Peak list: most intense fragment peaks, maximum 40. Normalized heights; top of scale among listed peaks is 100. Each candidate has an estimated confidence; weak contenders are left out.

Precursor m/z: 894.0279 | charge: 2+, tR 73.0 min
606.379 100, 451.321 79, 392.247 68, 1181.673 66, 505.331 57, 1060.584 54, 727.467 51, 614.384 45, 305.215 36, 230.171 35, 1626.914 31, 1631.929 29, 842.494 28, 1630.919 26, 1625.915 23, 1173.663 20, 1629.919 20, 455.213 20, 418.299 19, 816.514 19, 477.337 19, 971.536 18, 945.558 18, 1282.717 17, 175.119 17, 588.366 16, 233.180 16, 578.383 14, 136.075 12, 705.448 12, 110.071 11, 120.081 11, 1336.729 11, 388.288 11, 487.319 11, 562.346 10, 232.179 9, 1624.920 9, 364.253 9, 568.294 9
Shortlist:
1. [TMTpro]-SITPLEDLYK[TMTpro] (99%)
Mods: a TMTpro tag on the N-terminus and a TMTpro tag on K10; Molecular formula: C70[13C]14H137N13[15N]4O24; Precursor error: +2.2 ppm; Cleavages seen: 8 of 9; From protein: Rab GDP dissociation inhibitor beta (GDI2, P50395); Position in protein: 45-54; Organism: Homo sapiens; Measured neutral mass: 1786.041 Da
Fragment matches: 451.32 y1, 614.38 y2, 727.47 y3, 842.49 y4, 971.54 y5, 1181.67 y7, 1282.72 y8, 392.25 b1, 505.33 b2, 606.38 b3, 816.51 b5, 945.56 b6, 1060.58 b7, 1173.66 b8, 1336.73 b9, 487.32 b2-H2O, 588.37 b3-H2O, 364.25 a1, 477.34 a2, 578.38 a3, 455.21 internal PLED, 568.29 internal PLEDL, 136.08 Imm-Y, 305.22 cleaved tag

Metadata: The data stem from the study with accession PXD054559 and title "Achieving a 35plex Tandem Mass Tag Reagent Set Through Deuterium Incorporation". The origin of the sample is Homo sapiens. Conditions of this sample: material: cells. The proteins were cleaved with trypsin. Fragment ions were generated by HCD.